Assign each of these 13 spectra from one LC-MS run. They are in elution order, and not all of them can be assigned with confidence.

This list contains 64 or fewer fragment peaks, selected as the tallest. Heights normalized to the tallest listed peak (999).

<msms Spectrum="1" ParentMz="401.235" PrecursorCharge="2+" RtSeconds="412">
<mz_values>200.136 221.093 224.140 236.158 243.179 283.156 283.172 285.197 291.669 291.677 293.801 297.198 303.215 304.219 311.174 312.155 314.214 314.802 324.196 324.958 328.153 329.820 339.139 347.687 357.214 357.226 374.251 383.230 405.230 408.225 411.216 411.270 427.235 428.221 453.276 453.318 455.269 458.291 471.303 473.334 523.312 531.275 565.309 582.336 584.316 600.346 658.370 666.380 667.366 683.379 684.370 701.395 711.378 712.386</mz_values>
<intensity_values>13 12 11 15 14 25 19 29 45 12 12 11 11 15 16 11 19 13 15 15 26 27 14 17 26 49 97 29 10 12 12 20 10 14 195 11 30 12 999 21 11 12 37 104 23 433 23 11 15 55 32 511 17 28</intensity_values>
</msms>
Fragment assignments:
  303.215 y2+
  374.251 y3+
  471.303 y4+
  236.158 y4++
  600.346 y5+
  701.395 y6+
  357.226 y3-NH3+
  582.336 y5-H2O+
  291.669 y5-H2O++
  683.379 y6-H2O+
  684.370 y6-NH3+
  312.155 b3-H2O+
  328.153 TEP internal
Best match: VTEPAKR via the M+1 peak, 0.90
Mods: none; Theoretical neutral mass: 799.4552 Da; Backbone bonds with an ion: 5 of 6; Order taken from the database: K6-R7

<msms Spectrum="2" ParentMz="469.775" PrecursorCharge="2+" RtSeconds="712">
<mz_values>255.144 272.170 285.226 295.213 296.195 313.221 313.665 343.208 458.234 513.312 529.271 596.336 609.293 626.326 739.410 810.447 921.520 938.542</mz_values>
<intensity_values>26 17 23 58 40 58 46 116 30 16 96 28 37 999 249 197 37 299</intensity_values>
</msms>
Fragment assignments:
  272.170 y2+
  343.208 y3+
  458.234 y4+
  529.271 y5+
  626.326 y6+
  313.665 y6++
  739.410 y7+
  810.447 y8+
  313.221 b3+
  596.336 b6+
  255.144 y2-NH3+
  609.293 y6-NH3+
  295.213 b3-H2O+
  296.195 b3-NH3+
  285.226 a3+
  938.542 precursor+
Best match: KALPADAPR, 0.90
Mods: none; Theoretical neutral mass: 937.5345 Da; Backbone bonds with an ion: 7 of 8; Order taken from the database: P8-R9

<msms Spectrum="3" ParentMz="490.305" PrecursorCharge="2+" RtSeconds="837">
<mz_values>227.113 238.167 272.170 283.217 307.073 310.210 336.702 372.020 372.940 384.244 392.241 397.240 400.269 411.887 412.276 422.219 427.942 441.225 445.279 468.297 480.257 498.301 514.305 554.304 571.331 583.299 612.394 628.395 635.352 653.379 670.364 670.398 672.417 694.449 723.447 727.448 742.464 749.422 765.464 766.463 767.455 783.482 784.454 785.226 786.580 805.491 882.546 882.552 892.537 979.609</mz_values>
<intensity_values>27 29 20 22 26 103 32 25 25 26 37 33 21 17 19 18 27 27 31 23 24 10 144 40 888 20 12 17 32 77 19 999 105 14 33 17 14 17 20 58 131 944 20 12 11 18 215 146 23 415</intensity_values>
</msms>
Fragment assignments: no ion series assigned
Best match: unknown

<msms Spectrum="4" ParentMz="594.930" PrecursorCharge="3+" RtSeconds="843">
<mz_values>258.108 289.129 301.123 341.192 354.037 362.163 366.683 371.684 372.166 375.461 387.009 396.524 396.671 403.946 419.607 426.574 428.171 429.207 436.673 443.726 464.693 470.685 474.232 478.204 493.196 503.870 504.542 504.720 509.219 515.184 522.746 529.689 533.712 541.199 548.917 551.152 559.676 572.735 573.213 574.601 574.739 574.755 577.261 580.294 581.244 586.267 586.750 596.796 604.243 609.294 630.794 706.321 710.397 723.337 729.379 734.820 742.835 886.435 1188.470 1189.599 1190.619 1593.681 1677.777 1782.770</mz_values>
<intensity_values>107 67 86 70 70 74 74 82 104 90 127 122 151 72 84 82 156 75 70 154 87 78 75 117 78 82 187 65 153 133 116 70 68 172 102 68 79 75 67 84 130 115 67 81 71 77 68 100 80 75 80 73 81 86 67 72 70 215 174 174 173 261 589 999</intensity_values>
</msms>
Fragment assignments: no ion series assigned
Best match: no confident match

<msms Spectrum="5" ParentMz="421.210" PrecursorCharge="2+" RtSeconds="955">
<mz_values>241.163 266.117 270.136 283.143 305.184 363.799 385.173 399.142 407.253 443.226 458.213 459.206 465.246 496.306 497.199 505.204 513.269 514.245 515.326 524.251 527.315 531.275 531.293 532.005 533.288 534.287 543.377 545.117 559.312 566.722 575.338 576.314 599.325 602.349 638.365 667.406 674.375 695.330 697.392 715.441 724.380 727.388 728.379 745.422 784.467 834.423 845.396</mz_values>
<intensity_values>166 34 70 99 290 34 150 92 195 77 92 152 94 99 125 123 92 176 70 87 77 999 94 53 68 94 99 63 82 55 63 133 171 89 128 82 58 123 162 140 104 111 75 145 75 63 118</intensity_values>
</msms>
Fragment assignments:
  305.184 y3+
  531.275 y5+
  513.269 y5-H2O+
  514.245 y5-NH3+
  283.143 a2+
  385.173 PESA internal
Best match: FYPESAK, 0.30

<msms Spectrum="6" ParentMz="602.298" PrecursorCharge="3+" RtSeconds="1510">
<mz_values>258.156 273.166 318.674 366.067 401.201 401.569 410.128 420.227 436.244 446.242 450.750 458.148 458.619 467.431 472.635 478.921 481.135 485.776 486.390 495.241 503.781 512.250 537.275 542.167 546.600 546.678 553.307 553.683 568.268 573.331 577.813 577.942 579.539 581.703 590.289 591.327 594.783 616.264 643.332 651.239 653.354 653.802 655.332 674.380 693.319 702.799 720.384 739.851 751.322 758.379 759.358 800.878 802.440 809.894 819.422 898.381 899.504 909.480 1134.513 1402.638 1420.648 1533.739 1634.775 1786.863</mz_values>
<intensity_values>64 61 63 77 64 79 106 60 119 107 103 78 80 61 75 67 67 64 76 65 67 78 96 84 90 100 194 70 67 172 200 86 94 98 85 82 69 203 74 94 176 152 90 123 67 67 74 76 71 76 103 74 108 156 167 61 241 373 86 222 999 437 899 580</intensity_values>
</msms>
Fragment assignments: no ion series assigned
Best match: no confident match

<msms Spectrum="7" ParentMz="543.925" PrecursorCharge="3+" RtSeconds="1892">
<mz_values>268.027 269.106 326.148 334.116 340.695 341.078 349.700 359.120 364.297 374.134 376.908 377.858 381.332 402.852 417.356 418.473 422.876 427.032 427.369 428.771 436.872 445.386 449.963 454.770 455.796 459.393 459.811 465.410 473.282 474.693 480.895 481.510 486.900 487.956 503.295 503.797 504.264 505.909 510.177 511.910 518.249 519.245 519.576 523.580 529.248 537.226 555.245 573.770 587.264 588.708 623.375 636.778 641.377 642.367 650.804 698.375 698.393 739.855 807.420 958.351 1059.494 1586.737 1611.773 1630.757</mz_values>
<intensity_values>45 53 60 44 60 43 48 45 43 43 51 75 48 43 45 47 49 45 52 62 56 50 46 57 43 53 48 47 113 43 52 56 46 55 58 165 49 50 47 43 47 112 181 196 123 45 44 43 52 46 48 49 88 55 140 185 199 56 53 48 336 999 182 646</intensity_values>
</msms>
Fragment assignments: no ion series assigned
Best match: unknown

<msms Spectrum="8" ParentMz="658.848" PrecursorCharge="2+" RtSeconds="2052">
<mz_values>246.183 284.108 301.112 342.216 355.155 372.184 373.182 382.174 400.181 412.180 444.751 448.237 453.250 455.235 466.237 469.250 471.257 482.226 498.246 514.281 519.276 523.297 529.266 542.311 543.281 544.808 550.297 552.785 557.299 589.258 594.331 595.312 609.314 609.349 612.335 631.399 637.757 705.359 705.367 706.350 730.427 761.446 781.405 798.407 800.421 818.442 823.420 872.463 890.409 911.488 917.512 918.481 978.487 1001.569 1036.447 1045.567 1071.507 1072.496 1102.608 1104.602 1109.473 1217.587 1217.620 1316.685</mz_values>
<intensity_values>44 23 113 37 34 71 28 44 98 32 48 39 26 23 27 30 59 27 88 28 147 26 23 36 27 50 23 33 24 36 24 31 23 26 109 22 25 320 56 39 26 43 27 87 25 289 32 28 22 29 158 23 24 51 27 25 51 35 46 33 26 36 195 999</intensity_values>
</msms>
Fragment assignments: no ion series assigned
Best match: no reliable match

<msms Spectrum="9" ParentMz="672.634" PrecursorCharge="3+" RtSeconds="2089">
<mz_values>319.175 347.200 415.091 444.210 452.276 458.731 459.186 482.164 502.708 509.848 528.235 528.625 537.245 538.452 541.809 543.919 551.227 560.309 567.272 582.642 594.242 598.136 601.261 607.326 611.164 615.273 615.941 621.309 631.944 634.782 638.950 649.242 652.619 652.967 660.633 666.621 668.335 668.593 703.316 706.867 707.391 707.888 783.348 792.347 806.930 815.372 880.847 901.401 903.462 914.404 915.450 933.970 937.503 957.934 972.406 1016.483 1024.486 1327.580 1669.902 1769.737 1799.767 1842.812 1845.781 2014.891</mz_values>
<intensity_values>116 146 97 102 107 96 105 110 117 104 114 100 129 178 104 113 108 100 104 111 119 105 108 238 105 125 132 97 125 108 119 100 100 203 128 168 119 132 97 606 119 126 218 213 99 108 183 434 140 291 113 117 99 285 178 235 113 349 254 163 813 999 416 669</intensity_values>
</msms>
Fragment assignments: no ion series assigned
Best match: none found

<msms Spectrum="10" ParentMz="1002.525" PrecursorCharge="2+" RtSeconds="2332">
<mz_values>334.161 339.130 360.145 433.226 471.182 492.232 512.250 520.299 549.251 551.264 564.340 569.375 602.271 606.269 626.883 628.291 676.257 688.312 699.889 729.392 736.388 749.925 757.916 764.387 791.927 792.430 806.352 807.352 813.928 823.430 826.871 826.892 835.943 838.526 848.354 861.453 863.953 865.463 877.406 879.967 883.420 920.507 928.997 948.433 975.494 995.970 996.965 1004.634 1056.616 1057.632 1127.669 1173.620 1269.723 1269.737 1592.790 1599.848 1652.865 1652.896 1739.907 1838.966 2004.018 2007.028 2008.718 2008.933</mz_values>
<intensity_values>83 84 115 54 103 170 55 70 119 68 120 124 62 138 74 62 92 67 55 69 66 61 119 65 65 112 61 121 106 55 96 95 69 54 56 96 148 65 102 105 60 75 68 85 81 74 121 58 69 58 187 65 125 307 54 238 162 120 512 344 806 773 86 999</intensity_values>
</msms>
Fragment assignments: no ion series assigned
Best match: unassigned

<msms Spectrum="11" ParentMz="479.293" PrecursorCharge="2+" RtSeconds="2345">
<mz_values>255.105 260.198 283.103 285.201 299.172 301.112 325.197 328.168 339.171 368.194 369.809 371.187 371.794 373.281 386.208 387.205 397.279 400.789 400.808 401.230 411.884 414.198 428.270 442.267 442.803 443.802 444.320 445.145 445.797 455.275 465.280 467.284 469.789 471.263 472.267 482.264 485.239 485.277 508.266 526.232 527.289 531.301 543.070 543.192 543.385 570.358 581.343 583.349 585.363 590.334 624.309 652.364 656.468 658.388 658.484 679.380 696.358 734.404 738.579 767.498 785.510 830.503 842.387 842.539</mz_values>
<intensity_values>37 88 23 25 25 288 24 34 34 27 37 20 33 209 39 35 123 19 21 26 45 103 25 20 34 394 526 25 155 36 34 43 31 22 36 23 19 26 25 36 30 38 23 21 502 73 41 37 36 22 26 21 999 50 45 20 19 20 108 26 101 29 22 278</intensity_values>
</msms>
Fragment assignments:
  260.198 y2+
  373.281 y3+
  444.320 y4+
  543.385 y5+
  656.468 y6+
  785.510 y7+
  842.539 y8+
  301.112 b4+
  414.198 b5+
  767.498 y7-H2O+
  283.103 b4-H2O+
  679.380 b8-H2O+
  469.789 precursor-H2O++
  397.279 IVAL internal
Best match: GGGEIVALLK via the M+1 peak, 0.90
Mods: none; Theoretical neutral mass: 955.5702 Da; Backbone bonds with an ion: 7 of 9; Order taken from the database: L9-K10

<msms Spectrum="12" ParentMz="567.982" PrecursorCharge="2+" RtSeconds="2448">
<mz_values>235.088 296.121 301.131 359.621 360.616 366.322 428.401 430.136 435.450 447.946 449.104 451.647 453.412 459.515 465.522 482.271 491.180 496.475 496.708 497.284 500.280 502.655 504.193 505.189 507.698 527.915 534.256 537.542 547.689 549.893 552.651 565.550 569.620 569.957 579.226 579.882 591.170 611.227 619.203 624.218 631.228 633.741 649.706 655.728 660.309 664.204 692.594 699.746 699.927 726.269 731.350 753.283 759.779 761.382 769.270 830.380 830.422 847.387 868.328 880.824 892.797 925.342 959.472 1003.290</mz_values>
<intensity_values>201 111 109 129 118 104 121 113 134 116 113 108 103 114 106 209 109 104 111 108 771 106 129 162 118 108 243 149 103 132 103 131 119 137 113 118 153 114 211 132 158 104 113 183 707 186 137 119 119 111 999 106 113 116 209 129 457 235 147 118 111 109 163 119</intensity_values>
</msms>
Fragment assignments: no ion series assigned
Best match: no reliable match

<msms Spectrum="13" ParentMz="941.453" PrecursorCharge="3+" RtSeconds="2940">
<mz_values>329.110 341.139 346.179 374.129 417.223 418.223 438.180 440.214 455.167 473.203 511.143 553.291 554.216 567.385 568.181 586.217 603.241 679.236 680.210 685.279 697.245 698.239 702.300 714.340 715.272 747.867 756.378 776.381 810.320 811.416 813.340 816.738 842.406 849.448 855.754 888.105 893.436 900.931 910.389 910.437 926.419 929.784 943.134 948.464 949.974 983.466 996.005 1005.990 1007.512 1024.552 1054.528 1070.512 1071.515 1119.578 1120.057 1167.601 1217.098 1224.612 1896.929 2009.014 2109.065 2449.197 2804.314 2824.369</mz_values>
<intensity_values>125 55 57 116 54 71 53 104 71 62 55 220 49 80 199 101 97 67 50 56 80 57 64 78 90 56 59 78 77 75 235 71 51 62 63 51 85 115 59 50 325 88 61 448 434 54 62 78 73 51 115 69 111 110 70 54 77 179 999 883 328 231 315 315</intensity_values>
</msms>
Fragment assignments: no ion series assigned
Best match: unidentified
Seems to contain ions of: SGDNPDQVIPGLMAVGEAAC[+57.0215]VSVHGANR [z=3] - b4+ 374.129, y4+ 417.223, b8+ 813.340, b9+ 926.419, y10+ 1070.512, y20+ 2009.014

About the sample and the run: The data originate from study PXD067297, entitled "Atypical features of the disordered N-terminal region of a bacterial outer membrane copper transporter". The sample derives from Caulobacter vibrioides NA1000. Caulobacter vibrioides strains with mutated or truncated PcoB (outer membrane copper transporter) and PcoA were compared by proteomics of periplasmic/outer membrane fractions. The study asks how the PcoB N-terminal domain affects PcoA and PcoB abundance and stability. Conditions of this sample: strain: NA1000; medium: PYE. The proteins were cleaved with trypsin. The peptides were measured on timsTOF Pro.